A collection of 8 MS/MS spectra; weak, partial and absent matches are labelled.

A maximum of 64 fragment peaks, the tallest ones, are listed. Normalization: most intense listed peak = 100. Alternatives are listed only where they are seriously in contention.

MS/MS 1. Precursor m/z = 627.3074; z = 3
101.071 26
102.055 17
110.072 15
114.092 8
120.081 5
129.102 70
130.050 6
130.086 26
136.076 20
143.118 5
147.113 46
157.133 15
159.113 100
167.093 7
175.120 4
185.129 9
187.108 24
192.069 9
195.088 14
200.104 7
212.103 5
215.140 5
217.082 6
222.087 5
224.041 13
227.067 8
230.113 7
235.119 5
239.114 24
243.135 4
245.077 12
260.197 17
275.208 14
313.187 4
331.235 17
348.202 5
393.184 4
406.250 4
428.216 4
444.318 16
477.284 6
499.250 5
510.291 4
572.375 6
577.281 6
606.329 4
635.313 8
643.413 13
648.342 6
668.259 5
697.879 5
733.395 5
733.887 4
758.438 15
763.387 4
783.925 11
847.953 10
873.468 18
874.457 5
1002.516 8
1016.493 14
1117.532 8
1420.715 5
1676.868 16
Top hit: LPHGTQ(+0.98)QDEDDAQLALK
Est. probability: 0.90
Matched peaks: 129.102 (y1-H2O), 147.113 (y1), 101.071 (immonium Q), 130.086 (y1-NH3), 873.468 (y8), 102.055 (immonium E), 331.235 (y3), 260.197 (y2), 444.318 (y4), 110.072 (immonium H), 758.438 (y7), 643.413 (y6), 1002.516 (y9), 635.313 (b6), 1117.532 (y10), 572.375 (y5), 348.202 (b3), 428.216 (DAQL internal), 313.187 (AQL internal)

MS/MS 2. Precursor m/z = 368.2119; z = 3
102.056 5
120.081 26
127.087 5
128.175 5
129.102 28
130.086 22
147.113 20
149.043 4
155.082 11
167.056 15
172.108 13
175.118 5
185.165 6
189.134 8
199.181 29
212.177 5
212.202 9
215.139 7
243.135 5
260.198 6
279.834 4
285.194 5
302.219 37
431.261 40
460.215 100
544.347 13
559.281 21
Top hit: RSTDVLEIR(+14.02)
Est. probability: 0.85
Matched peaks: 460.215 (b4), 431.261 (y3), 302.219 (y2), 559.281 (b5), 172.108 (y1-NH3), 544.347 (y4), 189.134 (y1), 215.139 (LE-CO internal), 285.194 (y2-NH3), 102.056 (immonium E), 243.135 (LE internal)

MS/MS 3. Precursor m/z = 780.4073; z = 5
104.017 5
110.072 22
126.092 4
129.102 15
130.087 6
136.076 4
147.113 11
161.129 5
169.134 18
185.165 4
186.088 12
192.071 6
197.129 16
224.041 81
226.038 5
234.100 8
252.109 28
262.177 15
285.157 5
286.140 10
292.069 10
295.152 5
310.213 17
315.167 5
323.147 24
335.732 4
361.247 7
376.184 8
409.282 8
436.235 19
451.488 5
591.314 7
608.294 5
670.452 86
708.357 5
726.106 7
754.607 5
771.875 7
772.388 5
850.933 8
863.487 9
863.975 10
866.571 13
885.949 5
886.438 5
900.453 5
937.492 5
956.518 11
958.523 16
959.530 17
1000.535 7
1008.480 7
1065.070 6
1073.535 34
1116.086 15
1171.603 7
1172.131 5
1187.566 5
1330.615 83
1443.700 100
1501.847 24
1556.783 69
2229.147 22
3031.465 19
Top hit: unidentified

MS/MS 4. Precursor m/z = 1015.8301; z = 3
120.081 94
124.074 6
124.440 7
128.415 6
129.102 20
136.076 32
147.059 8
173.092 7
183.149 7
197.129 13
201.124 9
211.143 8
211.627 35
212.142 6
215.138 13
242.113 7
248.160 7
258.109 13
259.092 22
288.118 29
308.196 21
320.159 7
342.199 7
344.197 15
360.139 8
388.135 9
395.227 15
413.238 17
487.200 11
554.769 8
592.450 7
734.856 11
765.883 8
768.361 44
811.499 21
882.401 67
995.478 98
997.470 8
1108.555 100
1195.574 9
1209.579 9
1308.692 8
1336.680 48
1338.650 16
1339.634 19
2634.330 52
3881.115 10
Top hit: DLC[+71.0371]LQHDVLTEEELDIILNPYEMTK
Est. probability: 0.90
Matched peaks: 1108.555 (b9), 995.478 (b8), 882.401 (y7), 1336.680 (y11), 768.361 (y6), 136.076 (immonium Y), 259.092 (EE internal), 129.102 (y1-H2O), 1338.650 (b11), 215.138 (LT internal), 197.129 (LT-H2O internal), 487.200 (EELD internal), 1209.579 (b10), 388.135 (EEE internal), 201.124 (a2), 554.769 (b9^2+), 360.139 (TEE internal), 248.160 (y2)

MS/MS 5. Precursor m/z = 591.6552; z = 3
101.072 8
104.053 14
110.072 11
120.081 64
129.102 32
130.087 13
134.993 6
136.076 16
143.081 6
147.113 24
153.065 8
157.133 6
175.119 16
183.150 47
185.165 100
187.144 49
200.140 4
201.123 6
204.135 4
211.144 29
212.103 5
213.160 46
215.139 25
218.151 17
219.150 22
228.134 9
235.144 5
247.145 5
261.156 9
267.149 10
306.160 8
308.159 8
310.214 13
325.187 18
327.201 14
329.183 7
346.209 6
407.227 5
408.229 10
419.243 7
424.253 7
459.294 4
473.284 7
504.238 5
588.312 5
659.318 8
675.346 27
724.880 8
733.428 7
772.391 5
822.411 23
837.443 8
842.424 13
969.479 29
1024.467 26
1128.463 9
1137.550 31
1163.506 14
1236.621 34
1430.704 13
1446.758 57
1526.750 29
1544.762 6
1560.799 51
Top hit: VLNPIVIGNENEIQAK, carrying a sodium ion in place of a proton (+21.982 Da) at an undetermined site
Est. probability: 0.90
Matched peaks: 185.165 (a2), 1446.758 (y13), 1560.799 (y14), 183.150 (PI-CO internal), 213.160 (b2), 1236.621 (y11), 129.102 (y1-H2O), 1137.550 (y10), 211.144 (PI internal), 1024.467 (y9), 147.113 (y1), 325.187 (LNP internal), 218.151 (y2), 327.201 (b3), 130.087 (y1-NH3), 310.214 (PIV internal), 228.134 (LN internal), 101.072 (immonium Q), 837.443 (y15^2+), 424.253 (b4), 329.183 (y3-NH3), 346.209 (y3), 201.123 (y2-NH3), 407.227 (b4-NH3), 212.103 (NP internal), 772.391 (y14-NH3^2+), 200.140 (y2-H2O), 459.294 (y4)

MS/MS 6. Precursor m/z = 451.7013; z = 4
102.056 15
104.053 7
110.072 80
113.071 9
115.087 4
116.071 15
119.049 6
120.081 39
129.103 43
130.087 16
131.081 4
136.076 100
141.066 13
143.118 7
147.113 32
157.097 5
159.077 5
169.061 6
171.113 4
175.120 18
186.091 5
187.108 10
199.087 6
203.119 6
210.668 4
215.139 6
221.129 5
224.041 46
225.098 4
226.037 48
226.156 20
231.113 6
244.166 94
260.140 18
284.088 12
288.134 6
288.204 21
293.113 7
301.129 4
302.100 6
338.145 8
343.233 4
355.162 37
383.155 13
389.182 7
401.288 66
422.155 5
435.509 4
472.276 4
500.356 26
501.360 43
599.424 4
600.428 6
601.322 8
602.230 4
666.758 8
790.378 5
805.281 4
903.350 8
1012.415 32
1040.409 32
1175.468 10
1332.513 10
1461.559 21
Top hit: unknown

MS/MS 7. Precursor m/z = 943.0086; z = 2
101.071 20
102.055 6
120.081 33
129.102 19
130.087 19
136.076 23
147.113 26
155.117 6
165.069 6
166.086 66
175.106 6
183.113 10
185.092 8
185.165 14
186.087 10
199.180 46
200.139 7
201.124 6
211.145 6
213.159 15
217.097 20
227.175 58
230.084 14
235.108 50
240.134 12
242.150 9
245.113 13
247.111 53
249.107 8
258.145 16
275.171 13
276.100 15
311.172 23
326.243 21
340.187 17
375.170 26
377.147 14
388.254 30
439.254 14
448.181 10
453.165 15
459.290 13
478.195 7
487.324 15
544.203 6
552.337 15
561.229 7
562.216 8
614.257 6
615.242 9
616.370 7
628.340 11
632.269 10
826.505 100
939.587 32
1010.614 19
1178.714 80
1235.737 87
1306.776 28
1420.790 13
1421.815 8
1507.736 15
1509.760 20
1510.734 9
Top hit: TTNFN(+0.98)AGPAALPLEVLQK
Est. probability: 0.55
Other possibilities: TTN(+0.98)FNAGPAALPLEVLQK - 0.40
Positional isomers that this scan does not fully resolve.
Matched peaks, assuming the first: 826.505 (y7), 1235.737 (y12), 1178.714 (y11), 120.081 (immonium F), 939.587 (y8), 388.254 (y3), 1306.776 (y13), 147.113 (y1), 101.071 (immonium Q), 129.102 (y1-H2O), 1010.614 (y9), 130.087 (y1-NH3), 340.187 (PLE internal), 258.145 (y2-NH3), 213.159 (VL internal), 552.337 (PLEVL internal), 487.324 (y4), 439.254 (PLEV internal), 185.165 (VL-CO internal), 377.147 (NFN(+0.98) internal), 275.171 (y2), 240.134 (PAA internal), 632.269 (b6-H2O), 448.181 (NFN(+0.98)A internal), 242.150 (LQ internal), 185.092 (b2-H2O), 562.216 (b5-NH3), 616.370 (y5), 478.195 (TNFN(+0.98) internal), 561.229 (b5-H2O), 175.106 (a2), 102.055 (immonium E), 211.145 (LP internal)

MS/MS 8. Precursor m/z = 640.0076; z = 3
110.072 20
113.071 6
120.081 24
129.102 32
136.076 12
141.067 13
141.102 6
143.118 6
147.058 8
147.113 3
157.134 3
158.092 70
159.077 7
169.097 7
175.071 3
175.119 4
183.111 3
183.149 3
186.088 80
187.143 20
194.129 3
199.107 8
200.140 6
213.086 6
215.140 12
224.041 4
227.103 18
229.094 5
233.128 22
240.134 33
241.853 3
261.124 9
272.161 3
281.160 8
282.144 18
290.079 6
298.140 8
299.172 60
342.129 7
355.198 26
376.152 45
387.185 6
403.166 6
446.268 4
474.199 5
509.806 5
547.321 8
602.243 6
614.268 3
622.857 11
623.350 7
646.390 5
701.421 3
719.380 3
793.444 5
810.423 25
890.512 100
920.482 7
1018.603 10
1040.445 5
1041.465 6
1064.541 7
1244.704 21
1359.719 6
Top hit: NAIPYDPEKPFVTSGIR(+14.02)
Est. probability: 0.35
Matched peaks: 890.512 (y8), 186.088 (b2), 158.092 (a2), 299.172 (b3), 376.152 (PYD internal), 355.198 (PEK internal), 810.423 (y14^2+), 120.081 (immonium F), 233.128 (PY-CO internal), 1244.704 (y11), 282.144 (b3-NH3), 227.103 (PE internal), 136.076 (immonium Y), 622.857 (y11^2+), 1018.603 (y9), 261.124 (PY internal), 281.160 (b3-H2O), 547.321 (y5), 199.107 (PE-CO internal), 342.129 (DPE internal), 213.086 (DP internal), 602.243 (PYDPE internal), 1359.719 (y12), 509.806 (y9^2+), 646.390 (y6), 446.268 (y4)

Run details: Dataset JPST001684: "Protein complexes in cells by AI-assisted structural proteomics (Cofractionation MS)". Species sampled: Bacillus subtilis subsp. subtilis str. 168. The study maps protein–protein interactions in Bacillus subtilis by combining in-cell crosslinking MS, co-fractionation MS and AlphaFold-Multimer structure prediction. In this co-fractionation dataset, lysates of cells crosslinked in vivo with DSSO and of untreated cells (three replicates each) were separated by size exclusion chromatography and fractions analysed by label-free LC-MS/MS to compare co-elution profiles. Protease: trypsin. Spectra were acquired on Q Exactive.